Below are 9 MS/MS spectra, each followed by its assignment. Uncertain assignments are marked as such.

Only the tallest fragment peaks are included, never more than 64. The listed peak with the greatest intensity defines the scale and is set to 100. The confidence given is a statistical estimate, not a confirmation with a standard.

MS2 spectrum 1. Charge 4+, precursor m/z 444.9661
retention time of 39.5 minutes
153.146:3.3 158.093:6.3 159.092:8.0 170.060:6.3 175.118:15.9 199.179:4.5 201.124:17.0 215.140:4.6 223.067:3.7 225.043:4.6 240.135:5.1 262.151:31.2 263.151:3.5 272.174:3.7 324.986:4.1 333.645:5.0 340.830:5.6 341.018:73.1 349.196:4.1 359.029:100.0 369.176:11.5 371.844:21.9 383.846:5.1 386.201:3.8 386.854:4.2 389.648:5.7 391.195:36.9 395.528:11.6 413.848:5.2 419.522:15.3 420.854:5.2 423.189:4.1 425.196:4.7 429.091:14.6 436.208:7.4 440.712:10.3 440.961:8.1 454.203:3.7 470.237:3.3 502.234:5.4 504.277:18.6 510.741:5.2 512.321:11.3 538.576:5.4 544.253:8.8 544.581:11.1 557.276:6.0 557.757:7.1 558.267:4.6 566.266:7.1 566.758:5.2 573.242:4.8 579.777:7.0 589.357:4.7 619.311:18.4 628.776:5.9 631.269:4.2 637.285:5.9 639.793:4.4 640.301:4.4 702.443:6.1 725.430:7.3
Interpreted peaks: none
Best hit: unassigned

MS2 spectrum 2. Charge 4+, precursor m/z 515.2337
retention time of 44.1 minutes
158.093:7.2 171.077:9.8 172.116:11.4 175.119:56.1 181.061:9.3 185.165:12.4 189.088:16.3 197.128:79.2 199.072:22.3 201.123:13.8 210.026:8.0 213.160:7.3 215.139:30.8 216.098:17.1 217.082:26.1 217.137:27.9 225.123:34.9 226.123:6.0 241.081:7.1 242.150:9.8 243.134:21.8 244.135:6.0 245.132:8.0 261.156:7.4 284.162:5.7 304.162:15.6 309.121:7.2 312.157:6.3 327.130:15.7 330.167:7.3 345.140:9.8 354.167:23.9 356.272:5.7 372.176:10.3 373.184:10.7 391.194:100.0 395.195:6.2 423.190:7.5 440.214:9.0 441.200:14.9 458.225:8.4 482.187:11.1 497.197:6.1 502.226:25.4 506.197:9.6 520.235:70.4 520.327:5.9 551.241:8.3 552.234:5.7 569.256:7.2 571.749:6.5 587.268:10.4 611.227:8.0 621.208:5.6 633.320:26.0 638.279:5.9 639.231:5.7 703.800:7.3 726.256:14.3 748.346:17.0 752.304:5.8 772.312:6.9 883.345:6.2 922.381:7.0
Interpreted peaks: 175.119 is y1; 304.162 is y2; 391.194 is y3; 520.235 is y4; 633.320 is y5; 748.346 is y6; 571.749 is y9^2+; 243.134 is b2; 372.176 is b3; 587.268 is b5; 158.093 is y1-NH3; 373.184 is y3-H2O; 502.226 is y4-H2O; 883.345 is y7-H2O; 506.197 is y8-H2O^2+; 225.123 is b2-H2O; 354.167 is b3-H2O; 441.200 is b4-H2O; 569.256 is b5-H2O; 215.139 is a2; 189.088 is int(ES-CO); 199.072 is int(ES-H2O); 201.123 is int(IS); 216.098 is int(SQ); 217.082 is int(ES); 242.150 is int(QI); 312.157 is int(LES-H2O); 327.130 is int(ESQ-H2O); 330.167 is int(LES); 345.140 is int(ESQ); 458.225 is int(LESQ)
Best hit: ELESQISELQEDLESER with an aluminium ion in place of three protons (+23.958 Da); the site is not settled (0.90)

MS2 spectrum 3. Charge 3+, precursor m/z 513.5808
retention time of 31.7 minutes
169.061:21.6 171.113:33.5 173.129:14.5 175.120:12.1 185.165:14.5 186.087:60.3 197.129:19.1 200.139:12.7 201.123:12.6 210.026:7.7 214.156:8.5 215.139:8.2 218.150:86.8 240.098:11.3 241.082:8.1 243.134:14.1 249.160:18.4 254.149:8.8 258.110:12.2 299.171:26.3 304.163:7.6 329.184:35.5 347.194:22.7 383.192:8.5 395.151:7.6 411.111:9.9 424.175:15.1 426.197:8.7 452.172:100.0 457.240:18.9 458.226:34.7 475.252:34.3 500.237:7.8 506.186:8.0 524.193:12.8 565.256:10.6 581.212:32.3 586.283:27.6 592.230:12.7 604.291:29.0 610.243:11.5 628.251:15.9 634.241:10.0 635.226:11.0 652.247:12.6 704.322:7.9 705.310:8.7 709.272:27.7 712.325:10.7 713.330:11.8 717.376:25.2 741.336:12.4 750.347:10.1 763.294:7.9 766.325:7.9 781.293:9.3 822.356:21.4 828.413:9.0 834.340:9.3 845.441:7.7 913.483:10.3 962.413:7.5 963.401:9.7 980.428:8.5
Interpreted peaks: 218.150 is y2; 347.194 is y3; 475.252 is y4; 604.291 is y5; 717.376 is y6; 845.441 is y7; 713.330 is y12^2+; 171.113 is b2; 299.171 is b3; 822.356 is b7; 200.139 is y2-H2O; 201.123 is y2-NH3; 329.184 is y3-H2O; 457.240 is y4-H2O; 458.226 is y4-NH3; 586.283 is y5-H2O; 828.413 is y7-NH3; 980.428 is y8-H2O; 704.322 is y12-H2O^2+; 395.151 is int(E(al)QL); 411.111 is int(EE(al)Q); 500.237 is int(LEQE); 524.193 is int(QLEE(al))
Best hit: IGQLEEQLEQEAK with an aluminium ion in place of three protons (+23.958 Da); the site is not settled (0.90)

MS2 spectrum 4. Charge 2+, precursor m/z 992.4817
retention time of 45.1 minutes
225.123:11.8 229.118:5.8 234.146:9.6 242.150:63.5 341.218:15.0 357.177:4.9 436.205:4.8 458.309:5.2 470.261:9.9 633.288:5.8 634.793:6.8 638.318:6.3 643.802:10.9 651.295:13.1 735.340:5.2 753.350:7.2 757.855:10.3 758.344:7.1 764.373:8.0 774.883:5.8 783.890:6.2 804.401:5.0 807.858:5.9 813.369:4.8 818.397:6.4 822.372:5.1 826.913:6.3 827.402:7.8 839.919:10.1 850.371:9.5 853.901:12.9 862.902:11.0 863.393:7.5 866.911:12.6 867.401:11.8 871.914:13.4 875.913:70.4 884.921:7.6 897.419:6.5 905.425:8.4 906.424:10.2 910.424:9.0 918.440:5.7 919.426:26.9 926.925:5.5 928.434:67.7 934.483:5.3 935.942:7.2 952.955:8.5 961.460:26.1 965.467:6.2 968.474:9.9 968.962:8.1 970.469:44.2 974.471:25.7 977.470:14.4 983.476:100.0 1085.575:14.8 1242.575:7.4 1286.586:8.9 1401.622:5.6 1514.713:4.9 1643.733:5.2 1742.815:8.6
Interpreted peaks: none
Best hit: unassigned

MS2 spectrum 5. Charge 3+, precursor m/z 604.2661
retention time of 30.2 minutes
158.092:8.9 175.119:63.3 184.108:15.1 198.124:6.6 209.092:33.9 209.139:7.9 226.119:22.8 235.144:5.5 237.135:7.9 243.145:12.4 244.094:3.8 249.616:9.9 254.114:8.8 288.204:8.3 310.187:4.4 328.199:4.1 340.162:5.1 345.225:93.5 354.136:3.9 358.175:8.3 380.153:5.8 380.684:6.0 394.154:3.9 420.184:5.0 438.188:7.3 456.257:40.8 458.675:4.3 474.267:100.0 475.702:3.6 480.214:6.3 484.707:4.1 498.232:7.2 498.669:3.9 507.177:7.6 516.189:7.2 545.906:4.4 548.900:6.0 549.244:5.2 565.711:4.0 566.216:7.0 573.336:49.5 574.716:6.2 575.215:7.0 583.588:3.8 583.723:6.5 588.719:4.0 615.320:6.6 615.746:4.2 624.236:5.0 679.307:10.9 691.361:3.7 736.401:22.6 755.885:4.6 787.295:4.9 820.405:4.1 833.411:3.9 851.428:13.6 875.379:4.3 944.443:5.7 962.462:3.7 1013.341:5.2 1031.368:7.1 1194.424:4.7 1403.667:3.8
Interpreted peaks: 175.119 is y1; 288.204 is y2; 345.225 is y3; 498.232 is y4; 249.616 is y4^2+; 380.684 is y6^2+; 875.379 is y7; 438.188 is y7^2+; 243.145 is b2; 358.175 is b3; 158.092 is y1-NH3; 328.199 is y3-NH3; 480.214 is y4-H2O; 226.119 is b2-NH3; 340.162 is b3-H2O
Best hit: NKDQGTYEDYVEGLR with an aluminium ion in place of three protons (+23.958 Da) (unlocalised) (0.90)

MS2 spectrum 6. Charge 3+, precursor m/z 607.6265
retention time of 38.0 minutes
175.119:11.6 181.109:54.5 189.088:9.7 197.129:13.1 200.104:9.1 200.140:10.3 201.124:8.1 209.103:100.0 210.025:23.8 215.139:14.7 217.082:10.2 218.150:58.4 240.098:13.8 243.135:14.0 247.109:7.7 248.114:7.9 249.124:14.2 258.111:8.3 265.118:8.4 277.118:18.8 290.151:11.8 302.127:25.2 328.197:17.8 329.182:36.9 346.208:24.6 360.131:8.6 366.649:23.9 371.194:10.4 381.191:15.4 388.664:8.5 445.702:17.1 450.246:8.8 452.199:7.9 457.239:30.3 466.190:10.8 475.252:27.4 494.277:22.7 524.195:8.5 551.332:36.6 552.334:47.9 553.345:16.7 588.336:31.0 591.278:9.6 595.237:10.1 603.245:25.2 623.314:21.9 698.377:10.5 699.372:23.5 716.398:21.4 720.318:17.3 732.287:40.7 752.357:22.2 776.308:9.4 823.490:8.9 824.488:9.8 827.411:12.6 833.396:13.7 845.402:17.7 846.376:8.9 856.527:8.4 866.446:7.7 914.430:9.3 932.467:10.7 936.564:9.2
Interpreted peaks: none
Best hit: no peptide assigned

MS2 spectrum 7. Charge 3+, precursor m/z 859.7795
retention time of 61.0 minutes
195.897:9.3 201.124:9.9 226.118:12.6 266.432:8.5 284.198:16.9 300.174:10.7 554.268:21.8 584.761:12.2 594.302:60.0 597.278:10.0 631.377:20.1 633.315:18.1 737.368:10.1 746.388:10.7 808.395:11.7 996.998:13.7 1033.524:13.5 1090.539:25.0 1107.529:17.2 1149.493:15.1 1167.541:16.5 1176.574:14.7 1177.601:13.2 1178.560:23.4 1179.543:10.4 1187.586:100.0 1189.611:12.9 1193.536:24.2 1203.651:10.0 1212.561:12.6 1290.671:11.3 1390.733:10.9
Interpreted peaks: 631.377 is y5; 1033.524 is y9; 1090.539 is y10; 1187.586 is y11; 594.302 is y11^2+; 284.198 is b3; 1107.529 is b9; 1178.560 is b10; 1390.733 is b12; 226.118 is int(PGA); 300.174 is int(LW)
Best hit: GLLWLLEEEALVPGASEDTLLER with an aluminium ion in place of three protons (+23.958 Da); the site is not settled (0.40) / other (0.60)

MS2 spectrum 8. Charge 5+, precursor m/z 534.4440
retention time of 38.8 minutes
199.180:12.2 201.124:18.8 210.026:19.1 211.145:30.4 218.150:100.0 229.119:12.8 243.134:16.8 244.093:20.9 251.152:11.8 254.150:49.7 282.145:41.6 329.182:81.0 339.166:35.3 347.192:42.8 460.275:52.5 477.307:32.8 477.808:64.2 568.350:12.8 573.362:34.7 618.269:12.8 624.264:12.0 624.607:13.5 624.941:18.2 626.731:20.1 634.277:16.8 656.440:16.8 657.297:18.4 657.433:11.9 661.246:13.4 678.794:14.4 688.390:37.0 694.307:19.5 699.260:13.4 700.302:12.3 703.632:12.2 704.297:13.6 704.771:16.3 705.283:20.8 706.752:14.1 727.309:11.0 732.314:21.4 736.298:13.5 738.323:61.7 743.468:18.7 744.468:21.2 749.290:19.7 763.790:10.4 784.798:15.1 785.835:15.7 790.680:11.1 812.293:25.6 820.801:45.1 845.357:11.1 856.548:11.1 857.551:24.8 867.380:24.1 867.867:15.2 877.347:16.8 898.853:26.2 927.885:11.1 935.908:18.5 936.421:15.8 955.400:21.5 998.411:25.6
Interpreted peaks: 218.150 is y2; 347.192 is y3; 460.275 is y4; 573.362 is y5; 688.390 is y6; 678.794 is y11^2+; 736.298 is y12^2+; 785.835 is y13^2+; 867.380 is y14^2+; 935.908 is y15^2+; 624.264 is y15^3+; 657.297 is y16^3+; 700.302 is y17^3+; 738.323 is y18^3+; 201.124 is y2-NH3; 329.182 is y3-H2O; 727.309 is y12-H2O^2+; 282.145 is b3-H2O; 339.166 is b4-H2O; 845.357 is b15-H2O^2+; 229.119 is int(EV); 243.134 is int(IE); 244.093 is int(NE)
Best hit: EGLGVNEVHYVDNQDC(cam)IDLIEAK with a calcium ion in place of two protons (+37.947 Da); the site is not settled (0.90)

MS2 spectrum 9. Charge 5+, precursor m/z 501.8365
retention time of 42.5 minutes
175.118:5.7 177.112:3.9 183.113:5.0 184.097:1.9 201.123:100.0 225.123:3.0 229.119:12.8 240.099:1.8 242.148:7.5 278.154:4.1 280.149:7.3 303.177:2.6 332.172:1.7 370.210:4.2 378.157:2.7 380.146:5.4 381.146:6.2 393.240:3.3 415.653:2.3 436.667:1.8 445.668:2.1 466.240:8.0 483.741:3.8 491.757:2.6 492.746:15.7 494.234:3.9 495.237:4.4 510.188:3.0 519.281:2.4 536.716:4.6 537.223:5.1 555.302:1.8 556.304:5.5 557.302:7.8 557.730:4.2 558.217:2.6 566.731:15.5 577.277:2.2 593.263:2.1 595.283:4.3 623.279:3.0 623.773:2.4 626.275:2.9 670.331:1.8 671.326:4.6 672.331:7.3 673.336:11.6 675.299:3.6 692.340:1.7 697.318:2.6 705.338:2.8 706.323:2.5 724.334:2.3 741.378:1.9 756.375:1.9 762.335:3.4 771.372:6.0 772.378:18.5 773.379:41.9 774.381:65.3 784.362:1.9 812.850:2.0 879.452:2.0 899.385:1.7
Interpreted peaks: 175.118 is y1; 303.177 is y2; 466.240 is y3; 595.283 is y4; 724.334 is y5; 510.188 is y7^2+; 566.731 is y8^2+; 623.279 is y9^2+; 762.335 is y11^2+; 812.850 is y12^2+; 242.148 is b2; 370.210 is b3; 491.757 is b8^2+; 577.277 is y4-H2O; 706.323 is y5-H2O; 557.730 is y8-H2O^2+; 558.217 is y8-NH3^2+; 225.123 is b2-NH3
Best hit: LQQLFNHTMFILEQEEYQR plus a calcium ion in place of two protons (+37.947 Da), site not determined (0.90)

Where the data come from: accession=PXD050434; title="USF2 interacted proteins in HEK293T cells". Derived from Homo sapiens. Recorded for this sample: strain: HEK293T; material: cells; genotype: overexpression of GFP-USF2; treatment: GFP-Trap pull-down (bait GFP-USF2); extract: GFP-Trap eluate. Proteolysis was carried out with trypsin. How were the spectra acquired? On Orbitrap Exploris 240, using HCD.